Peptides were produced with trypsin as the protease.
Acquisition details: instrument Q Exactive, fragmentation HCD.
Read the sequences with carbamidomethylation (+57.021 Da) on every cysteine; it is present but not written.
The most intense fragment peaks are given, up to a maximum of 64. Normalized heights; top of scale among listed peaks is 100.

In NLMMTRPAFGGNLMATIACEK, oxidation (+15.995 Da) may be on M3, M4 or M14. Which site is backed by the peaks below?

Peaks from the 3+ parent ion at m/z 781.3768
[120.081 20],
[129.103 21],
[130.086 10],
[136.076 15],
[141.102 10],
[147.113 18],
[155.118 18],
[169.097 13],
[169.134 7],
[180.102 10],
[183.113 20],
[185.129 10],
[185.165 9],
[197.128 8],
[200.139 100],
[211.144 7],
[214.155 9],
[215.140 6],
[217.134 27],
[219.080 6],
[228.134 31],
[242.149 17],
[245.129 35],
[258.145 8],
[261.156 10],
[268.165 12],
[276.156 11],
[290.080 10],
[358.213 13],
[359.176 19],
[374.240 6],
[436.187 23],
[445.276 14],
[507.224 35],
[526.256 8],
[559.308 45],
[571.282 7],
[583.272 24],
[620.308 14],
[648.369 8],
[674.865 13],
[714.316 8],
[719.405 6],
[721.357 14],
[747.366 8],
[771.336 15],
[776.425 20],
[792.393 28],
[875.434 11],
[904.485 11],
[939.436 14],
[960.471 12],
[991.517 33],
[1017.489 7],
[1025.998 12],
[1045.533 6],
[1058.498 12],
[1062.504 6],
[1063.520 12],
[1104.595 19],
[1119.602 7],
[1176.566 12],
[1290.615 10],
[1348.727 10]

The peptide is NLMMTRPAFGGNLM[Oxidation]ATIACEK; the site is M14. On the basis of y8 at 939.436, b11 at 1176.566 and b12 at 1290.615, the site that fits is M14, not M4. A fit to b3 at 359.176, y8 at 939.436 and b11 at 1176.566 is obtained with M14 and not with M3.

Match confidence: firm
Peak labels:
- Imm-F, 120.08
- y1-H2O, 129.10
- y1-NH3, 130.09
- y1, 147.11
- a2, 200.14
- b2, 228.13
- y2-H2O, 258.15
- y2, 276.16
- b3, 359.18
- y3, 436.19
- y4, 507.22
- y5, 620.31
- y6, 721.36
- b6, 747.37
- y7, 792.39
- y8-CH4SO, 875.43
- y8, 939.44
- b11, 1176.57
- b12, 1290.62